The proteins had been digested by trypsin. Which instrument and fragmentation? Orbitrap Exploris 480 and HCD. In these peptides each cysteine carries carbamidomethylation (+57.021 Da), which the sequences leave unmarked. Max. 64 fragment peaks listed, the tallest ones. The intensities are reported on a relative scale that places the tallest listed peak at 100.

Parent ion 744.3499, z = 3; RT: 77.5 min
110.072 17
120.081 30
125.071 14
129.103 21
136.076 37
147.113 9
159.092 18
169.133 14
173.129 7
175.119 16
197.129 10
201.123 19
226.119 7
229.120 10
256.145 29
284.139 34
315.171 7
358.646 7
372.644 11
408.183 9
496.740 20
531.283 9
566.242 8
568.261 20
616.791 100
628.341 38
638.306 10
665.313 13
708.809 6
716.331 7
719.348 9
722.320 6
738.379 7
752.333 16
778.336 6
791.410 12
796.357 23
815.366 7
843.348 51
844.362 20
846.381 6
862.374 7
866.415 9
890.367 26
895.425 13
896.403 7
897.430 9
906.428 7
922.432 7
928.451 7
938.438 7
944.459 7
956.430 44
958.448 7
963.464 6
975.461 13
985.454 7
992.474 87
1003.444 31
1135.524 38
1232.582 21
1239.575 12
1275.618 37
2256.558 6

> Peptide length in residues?
Number of residues: 19.

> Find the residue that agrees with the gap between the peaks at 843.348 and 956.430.
A difference of 113.082 is observed; it matches leucine or isoleucine (L/I), residue mass 113.084.

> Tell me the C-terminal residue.
Lysine, symbol K.

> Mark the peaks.
147.113 (y1), 665.313 (y6), 796.357 (y7), 895.425 (y8), 992.474 (y9), 496.740 (y9++), 1275.618 (y11), 638.306 (y11++), 229.120 (b2), 372.644 (b6++), 843.348 (b7), 956.430 (b8), 1239.575 (b10), 129.103 (y1-H2O), 778.336 (y7-H2O), 975.461 (y9-NH3), 566.242 (b5-H2O), 938.438 (b8-H2O), 201.123 (a2), 110.072 (Imm-H), 159.092 (Imm-W)

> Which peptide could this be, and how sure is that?
LDHSMCVIPWPVMSTSENK (0.99)

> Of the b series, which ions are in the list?
b2, b6, b7, b8 and b10.

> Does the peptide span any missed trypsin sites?
The peptide contains none.

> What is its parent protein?
Rab9 effector protein with kelch motifs (Rabepk, Q8VCH5), residues 302 to 320.

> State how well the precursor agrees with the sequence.
That is an error of +2.6 ppm, since the calculated m/z is 744.3480.